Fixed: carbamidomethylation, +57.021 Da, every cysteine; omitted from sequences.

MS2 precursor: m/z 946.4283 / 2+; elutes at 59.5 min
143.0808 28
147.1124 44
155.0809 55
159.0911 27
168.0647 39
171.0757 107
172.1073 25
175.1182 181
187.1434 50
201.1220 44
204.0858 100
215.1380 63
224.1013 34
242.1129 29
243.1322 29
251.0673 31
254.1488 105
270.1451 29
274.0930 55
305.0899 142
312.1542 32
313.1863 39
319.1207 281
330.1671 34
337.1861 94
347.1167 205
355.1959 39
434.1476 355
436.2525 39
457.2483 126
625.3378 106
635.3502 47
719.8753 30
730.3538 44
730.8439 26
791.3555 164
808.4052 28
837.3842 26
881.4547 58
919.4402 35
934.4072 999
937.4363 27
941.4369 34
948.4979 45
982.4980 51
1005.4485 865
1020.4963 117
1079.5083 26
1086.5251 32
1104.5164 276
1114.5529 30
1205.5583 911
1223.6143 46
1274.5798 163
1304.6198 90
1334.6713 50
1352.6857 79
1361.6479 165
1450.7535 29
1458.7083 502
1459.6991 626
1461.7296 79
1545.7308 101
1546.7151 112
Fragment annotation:
155.0809	int. PG
159.0911	imm(W)
175.1182	y1+
201.1220	int. VT
224.1013	int. SPG-H2O
242.1129	int. SPG
254.1488	int. PGV
319.1207	a2+
347.1167	b2+
355.1959	int. PGVT
434.1476	b3+
934.4072	y7+
1005.4485	y8+
1104.5164	y9+
1205.5583	y10+
1304.6198	y11+
1361.6479	y12+
1458.7083	y13+
1459.6991	y13+ M+1
1545.7308	y14+
Top hit: CWSPGVTVAPEM(+31.99)CPIR
Chance of being right: 90%
Mods: dioxidation on M12; Molecular formula: C80H126N22O25S3; Precursor mass error: -0.3 ppm; Backbone bonds with an ion: 9 of 15; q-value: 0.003; Protein match: Fibrillin-1 (FBN1, P35555); Residues: 365-380; Protein's organism: Homo sapiens; Neutral mass: 1890.842 Da; Order taken from the database: C1-W2, P10-I15

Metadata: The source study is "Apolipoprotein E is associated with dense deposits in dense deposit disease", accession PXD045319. Species of origin: Homo sapiens. Recorded for this sample: material: laser-microdissected glomeruli (FFPE kidney biopsy); clinical group: dense deposit disease. Enzyme used for proteolysis: trypsin.